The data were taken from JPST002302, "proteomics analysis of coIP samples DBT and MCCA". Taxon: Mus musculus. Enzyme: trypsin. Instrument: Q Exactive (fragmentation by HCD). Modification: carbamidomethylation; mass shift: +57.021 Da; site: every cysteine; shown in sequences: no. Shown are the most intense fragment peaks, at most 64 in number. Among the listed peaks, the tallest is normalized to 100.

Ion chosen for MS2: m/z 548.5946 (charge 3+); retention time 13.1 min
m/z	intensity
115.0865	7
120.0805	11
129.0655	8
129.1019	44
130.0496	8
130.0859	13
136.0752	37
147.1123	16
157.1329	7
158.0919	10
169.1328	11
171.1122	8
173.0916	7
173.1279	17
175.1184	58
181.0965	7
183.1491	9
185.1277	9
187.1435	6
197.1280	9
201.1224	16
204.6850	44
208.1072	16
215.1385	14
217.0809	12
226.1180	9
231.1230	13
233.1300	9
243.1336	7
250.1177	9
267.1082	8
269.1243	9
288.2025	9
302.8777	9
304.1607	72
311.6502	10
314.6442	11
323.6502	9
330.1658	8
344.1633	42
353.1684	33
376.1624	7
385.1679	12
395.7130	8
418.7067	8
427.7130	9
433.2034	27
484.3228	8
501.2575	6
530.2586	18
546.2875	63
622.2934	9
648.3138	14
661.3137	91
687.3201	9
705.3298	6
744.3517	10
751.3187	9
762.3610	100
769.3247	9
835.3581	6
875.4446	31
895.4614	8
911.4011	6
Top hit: NK[+42.0106]HEAM[+15.9949]ITDLEER
ID confidence: 0.30
Other candidates: [+42.0106]-NKHEAM[+15.9949]ITDLEER (prob. 0.20)
Observed mass: 1642.762 Da
Peaks accounted for for the leading candidate: 158.09 -> y1-NH3; 175.12 -> y1; 187.14 -> internal IT-CO; 197.13 -> internal IT-H2O; 215.14 -> internal IT; 217.08 -> internal TD; 243.13 -> internal LE; 267.11 -> internal HE; 304.16 -> y2; 311.65 -> b5++; 330.17 -> internal ITD; 376.16 -> b6-H2O++; 385.17 -> b6++; 433.20 -> y3; 546.29 -> y4; 622.29 -> b5; 661.31 -> y5; 705.33 -> b6-CH4SO; 744.35 -> y6-H2O; 751.32 -> b6-H2O; 762.36 -> y6; 769.32 -> b6; 875.44 -> y7